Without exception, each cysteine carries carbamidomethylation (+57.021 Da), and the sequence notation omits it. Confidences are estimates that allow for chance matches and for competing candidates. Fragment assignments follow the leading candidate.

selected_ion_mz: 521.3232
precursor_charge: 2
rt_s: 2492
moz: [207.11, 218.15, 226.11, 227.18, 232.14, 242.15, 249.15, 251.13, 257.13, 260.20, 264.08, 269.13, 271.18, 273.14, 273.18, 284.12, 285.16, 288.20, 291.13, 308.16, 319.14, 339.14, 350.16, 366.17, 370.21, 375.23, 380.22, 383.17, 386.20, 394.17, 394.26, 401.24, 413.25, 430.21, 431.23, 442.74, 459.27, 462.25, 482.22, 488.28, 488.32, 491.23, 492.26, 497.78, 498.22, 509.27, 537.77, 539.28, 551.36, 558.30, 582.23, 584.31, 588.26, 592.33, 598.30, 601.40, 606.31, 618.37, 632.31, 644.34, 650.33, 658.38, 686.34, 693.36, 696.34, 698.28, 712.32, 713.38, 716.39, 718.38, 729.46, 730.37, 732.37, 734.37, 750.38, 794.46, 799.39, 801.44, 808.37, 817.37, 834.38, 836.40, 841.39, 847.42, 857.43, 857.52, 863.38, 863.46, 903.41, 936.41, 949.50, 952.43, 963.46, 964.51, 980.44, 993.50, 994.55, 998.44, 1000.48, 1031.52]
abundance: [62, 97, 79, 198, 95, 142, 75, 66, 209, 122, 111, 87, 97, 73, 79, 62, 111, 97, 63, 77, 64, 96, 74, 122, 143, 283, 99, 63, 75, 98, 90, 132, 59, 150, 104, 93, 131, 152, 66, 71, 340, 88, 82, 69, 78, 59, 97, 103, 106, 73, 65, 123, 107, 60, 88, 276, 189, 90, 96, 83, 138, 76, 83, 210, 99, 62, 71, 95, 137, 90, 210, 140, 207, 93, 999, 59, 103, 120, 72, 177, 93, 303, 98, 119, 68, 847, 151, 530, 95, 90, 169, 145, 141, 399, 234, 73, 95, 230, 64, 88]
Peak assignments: y3 375.23, y4 488.32, y5 601.40, y6 729.46, y8 857.52, b3 242.15
Match: LAGAQLLLSR
Match confidence: high
Modified residues: none; Calculated monoisotopic mass: 1040.6342 Da; Mass error: -2.3 ppm; Intensity explained: 15%; Bond coverage: 6 of 9; Order not shown by the fragments: L1-A2, L8-R10

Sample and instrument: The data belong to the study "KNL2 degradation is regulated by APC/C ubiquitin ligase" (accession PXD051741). The sample was taken from Arabidopsis thaliana. Protease used: trypsin. The peptides were measured on maXis.